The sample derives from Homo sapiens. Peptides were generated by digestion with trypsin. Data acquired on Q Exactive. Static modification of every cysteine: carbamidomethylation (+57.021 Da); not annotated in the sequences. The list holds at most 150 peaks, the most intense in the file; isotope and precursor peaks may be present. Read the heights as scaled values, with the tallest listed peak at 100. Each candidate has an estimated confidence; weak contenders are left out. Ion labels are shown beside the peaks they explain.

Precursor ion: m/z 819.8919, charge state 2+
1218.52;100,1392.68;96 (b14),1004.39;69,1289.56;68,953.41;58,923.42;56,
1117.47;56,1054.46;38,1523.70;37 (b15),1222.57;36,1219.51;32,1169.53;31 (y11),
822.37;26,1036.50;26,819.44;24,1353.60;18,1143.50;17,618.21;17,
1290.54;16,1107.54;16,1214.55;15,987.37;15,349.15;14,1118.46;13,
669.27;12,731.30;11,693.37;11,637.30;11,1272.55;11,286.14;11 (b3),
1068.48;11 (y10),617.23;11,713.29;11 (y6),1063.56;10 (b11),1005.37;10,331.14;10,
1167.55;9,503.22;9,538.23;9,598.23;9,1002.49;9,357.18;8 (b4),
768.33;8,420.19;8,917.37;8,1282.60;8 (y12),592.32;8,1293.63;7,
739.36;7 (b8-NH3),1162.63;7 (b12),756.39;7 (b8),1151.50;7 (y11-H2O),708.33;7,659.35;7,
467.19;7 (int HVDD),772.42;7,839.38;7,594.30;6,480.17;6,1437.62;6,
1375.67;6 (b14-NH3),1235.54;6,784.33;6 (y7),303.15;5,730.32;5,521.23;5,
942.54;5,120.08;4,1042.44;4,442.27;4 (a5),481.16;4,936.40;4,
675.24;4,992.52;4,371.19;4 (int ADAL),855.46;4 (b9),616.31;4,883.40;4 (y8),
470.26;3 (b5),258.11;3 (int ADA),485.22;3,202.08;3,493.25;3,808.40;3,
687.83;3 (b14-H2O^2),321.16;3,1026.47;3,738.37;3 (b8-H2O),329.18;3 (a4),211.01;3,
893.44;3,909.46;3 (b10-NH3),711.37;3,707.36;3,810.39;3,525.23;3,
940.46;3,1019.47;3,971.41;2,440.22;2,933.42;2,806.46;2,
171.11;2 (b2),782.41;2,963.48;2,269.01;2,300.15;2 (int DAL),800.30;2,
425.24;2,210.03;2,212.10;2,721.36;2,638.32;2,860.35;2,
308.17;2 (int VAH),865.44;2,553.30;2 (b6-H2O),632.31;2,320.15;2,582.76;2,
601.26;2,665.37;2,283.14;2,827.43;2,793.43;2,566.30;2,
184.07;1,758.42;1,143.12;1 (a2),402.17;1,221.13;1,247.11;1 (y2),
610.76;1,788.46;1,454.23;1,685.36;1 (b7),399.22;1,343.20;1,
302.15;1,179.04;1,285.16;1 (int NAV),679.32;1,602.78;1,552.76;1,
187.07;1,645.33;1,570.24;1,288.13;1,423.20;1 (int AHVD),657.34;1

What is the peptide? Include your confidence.
VADALTNAVAHVDDMP (confidence 0.99)